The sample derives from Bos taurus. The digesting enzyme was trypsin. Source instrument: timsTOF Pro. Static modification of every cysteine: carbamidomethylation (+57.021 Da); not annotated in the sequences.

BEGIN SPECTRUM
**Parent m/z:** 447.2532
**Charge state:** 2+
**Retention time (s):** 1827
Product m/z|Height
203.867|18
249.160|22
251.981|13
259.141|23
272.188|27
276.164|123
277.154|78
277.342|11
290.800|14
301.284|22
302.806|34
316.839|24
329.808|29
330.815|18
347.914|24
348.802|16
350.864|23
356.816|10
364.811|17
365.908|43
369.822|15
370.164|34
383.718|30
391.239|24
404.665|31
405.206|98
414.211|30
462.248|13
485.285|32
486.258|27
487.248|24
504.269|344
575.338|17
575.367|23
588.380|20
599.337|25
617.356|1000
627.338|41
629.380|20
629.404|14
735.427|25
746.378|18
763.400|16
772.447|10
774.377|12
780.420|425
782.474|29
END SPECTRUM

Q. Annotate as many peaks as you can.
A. y2 +TR = 276.164, y3 +E = 405.206, y4 +V = 504.269, y5 +I = 617.356, y6 +Y = 780.420, b2 +LY = 277.154, y4-NH3 = 487.248, y6-NH3 = 763.400, b2-H2O = 259.141, a2 = 249.160

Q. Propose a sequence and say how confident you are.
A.
1. LYIVETR - confident, 99%

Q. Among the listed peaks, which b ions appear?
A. b2.

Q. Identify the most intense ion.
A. That's y5 at m/z 617.356, in other words the last 5 residues (IVETR), charge 1+.